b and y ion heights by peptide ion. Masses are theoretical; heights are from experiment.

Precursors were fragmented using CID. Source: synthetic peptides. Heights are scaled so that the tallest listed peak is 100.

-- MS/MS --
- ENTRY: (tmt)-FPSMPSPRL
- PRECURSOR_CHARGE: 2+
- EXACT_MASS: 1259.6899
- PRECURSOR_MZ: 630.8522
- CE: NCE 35
350.694   5% (y6^2+)
377.239   54% (b1)
385.256   4% (y3)
472.288   2% (y4)
474.291   2% (b2)
561.323   5% (b3)
565.305   35% (b8^2+)
569.341   11% (y5)
692.364   20% (b4)
700.381   3% (y6)
787.413   3% (y7)
789.417   3% (b5)
876.449   20% (b6)
884.466   100% (y8)

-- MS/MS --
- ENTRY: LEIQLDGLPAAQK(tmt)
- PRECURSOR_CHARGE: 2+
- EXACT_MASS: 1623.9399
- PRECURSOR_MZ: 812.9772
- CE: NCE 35
356.218   1% (b3)
376.276   17% (y1)
457.287   72% (y7^2+)
484.277   4% (b4)
504.334   8% (y2)
571.343   3% (y9^2+)
575.371   5% (y3)
597.361   13% (b5)
635.372   4% (y10^2+)
646.409   4% (y4)
691.914   3% (y11^2+)
712.388   12% (b6)
743.461   100% (y5)
756.435   8% (y12^2+)
769.409   16% (b7)
856.545   5% (y6)
882.493   43% (b8)
913.567   14% (y7)
1028.594   13% (y8)
1121.620   3% (b11)
1141.678   7% (y9)
1249.679   4% (b12)
1269.736   3% (y10)

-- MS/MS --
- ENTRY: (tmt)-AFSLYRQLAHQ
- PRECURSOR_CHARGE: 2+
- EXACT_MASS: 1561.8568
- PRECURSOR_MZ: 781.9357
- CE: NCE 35
284.135   5% (y2)
301.207   3% (b1)
355.172   3% (y3)
448.276   2% (b2)
468.257   1% (y4)
535.308   2% (b3)
548.311   2% (b7^2+)
558.301   4% (y9^2+)
596.315   3% (y5)
604.853   2% (b8^2+)
631.836   4% (y10^2+)
640.372   1% (b9^2+)
648.392   2% (b4)
708.901   100% (b10^2+)
752.416   7% (y6)
915.480   8% (y7)
967.556   3% (b6)
1028.564   3% (y8)
1095.615   7% (b7)
1115.596   3% (y9)
1208.699   18% (b8)
1262.664   1% (y10)
1279.736   51% (b9)
1416.795   9% (b10)

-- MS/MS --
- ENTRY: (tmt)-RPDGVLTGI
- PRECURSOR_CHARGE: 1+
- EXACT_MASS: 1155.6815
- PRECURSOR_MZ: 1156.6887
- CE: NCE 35
386.271   8% (b1)
483.324   2% (b2)
598.351   100% (b3)
655.372   2% (b4)
754.441   3% (b5)
771.425   4% (y8)
867.525   4% (b6)
968.573   2% (b7)
1025.594   6% (b8)

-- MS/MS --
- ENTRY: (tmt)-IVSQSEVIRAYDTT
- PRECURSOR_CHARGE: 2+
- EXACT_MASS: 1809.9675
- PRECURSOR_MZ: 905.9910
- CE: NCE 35
343.254   5% (b1)
442.323   4% (b2)
529.355   3% (b3)
621.374   5% (b9^2+)
657.413   5% (b4)
726.342   3% (y6)
738.425   6% (b11^2+)
744.445   3% (b5)
795.938   100% (b12^2+)
839.426   3% (y7)
846.462   22% (b13^2+)
873.488   11% (b6)
938.494   2% (y8)
972.556   4% (b7)
1067.537   1% (y9)
1085.640   4% (b8)
1154.569   3% (y10)
1282.627   1% (y11)
1369.659   5% (y12)
1468.728   5% (y13)

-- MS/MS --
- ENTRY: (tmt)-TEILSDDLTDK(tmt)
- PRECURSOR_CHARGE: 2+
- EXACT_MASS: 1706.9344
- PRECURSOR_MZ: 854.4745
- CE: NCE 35
331.218   13% (b1)
376.276   97% (y1)
460.260   66% (b2)
468.248   7% (y6^2+)
491.303   13% (y2)
511.764   3% (y7^2+)
568.306   16% (y8^2+)
573.345   48% (b3)
592.350   21% (y3)
624.848   7% (y9^2+)
686.429   63% (b4)
689.369   21% (y10^2+)
705.434   94% (y4)
773.461   45% (b5)
820.461   100% (y5)
888.488   75% (b6)
935.488   24% (y6)
1003.515   79% (b7)
1022.520   60% (y7)
1116.599   21% (b8)
1135.604   49% (y8)
1217.646   15% (b9)
1248.688   28% (y9)
1332.673   79% (b10)
1377.731   10% (y10)

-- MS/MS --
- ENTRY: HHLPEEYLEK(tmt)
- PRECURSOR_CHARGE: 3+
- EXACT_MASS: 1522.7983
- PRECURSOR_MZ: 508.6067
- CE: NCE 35
243.135   3% (b4^2+)
253.163   3% (y2^2+)
275.125   2% (b2)
307.656   2% (b5^2+)
309.705   15% (y3^2+)
372.177   8% (b6^2+)
376.276   74% (y1)
388.209   6% (b3)
391.237   13% (y4^2+)
453.709   100% (b7^2+)
455.758   9% (y5^2+)
485.262   6% (b4)
505.318   22% (y2)
568.805   7% (y7^2+)
574.772   85% (b9^2+)
614.305   4% (b5)
618.402   17% (y3)
625.348   6% (y8^2+)
743.347   10% (b6)
781.466   2% (y4)
906.410   18% (b7)
1019.495   2% (b8)

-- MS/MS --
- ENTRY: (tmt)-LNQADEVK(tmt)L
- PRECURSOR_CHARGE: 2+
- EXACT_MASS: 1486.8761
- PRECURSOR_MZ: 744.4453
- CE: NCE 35
343.254   10% (b1)
457.297   10% (b2)
489.360   16% (y2)
573.322   3% (y8^2+)
585.356   13% (b3)
588.428   14% (y3)
656.393   13% (b4)
678.898   100% (b8^2+)
717.471   49% (y4)
771.420   51% (b5)
832.498   12% (y5)
900.462   17% (b6)
903.535   12% (y6)
999.531   12% (b7)
1031.593   4% (y7)
1145.636   22% (y8)

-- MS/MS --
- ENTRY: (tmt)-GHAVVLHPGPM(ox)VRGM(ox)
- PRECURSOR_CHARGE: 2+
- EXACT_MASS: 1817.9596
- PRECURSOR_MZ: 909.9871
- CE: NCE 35
424.251   2% (b2)
495.288   12% (b3)
507.236   4% (y9^2+)
563.778   2% (y10^2+)
594.356   6% (b4)
613.313   100% (y11^2+)
662.847   63% (y12^2+)
698.365   66% (y13^2+)
720.903   1% (b12^2+)
779.354   4% (y7)
798.953   15% (b13^2+)
806.509   1% (b6)
827.464   98% (b14^2+)
876.407   1% (y8)
1013.466   3% (y9)
1040.620   1% (b8)
1126.550   3% (y10)
1225.618   41% (y11)
1324.686   56% (y12)
1395.724   24% (y13)
1653.921   4% (b14)

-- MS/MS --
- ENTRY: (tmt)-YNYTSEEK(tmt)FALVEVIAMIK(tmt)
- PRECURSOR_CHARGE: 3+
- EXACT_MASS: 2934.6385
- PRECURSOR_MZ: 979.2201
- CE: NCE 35
376.276   26% (y1)
393.234   4% (b1)
489.360   23% (y2)
507.276   2% (b2)
620.400   31% (y3)
622.896   3% (y9^2+)
658.415   2% (y10^2+)
670.340   5% (b3)
691.437   49% (y4)
731.949   5% (y11^2+)
737.385   15% (b8^2+)
771.387   5% (b4)
804.521   38% (y5)
810.919   23% (b9^2+)
846.438   53% (b10^2+)
858.419   4% (b5)
902.980   43% (b11^2+)
903.590   56% (y6)
910.578   5% (y12^2+)
952.514   71% (b12^2+)
987.462   4% (b6)
1017.035   84% (b13^2+)
1032.632   23% (y7)
1039.620   3% (y14^2+)
1066.569   100% (b14^2+)
1083.136   5% (y15^2+)
1116.505   11% (b7)
1123.111   80% (b15^2+)
1131.701   21% (y8)
1133.660   12% (y16^2+)
1158.630   97% (b16^2+)
1215.192   7% (y17^2+)
1224.150   11% (b17^2+)
1244.785   12% (y9)
1272.213   17% (y18^2+)
1280.692   27% (b18^2+)
1315.822   13% (y10)
1462.891   4% (y11)
1691.868   1% (b10)

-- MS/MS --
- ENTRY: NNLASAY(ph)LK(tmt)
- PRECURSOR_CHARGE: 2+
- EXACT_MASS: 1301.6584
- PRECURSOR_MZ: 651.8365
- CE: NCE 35
229.093   12% (b2)
342.177   43% (b3)
376.276   32% (y1)
402.217   1% (y4^2+)
413.214   26% (b4)
445.733   4% (y5^2+)
481.251   2% (y6^2+)
489.360   31% (y2)
500.246   8% (b5)
537.794   18% (y7^2+)
571.283   8% (b6)
594.815   5% (y8^2+)
732.389   48% (y3)
803.427   33% (y4)
814.313   14% (b7)
890.459   100% (y5)
927.397   11% (b8)
961.496   46% (y6)
1074.580   6% (y7)

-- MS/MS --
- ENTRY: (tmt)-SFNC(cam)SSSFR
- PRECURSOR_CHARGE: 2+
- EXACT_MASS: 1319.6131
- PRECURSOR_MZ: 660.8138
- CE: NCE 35
248.629   20% (y4^2+)
317.202   35% (b1)
322.187   10% (y2)
409.219   20% (y3)
429.182   10% (y7^2+)
464.271   35% (b2)
496.251   30% (y4)
502.716   35% (y8^2+)
578.314   90% (b3)
583.283   95% (y5)
738.344   60% (b4)
743.314   35% (y6)
825.376   80% (b5)
857.357   70% (y7)
912.408   100% (b6)
999.440   100% (b7)
1004.425   85% (y8)
1146.509   60% (b8)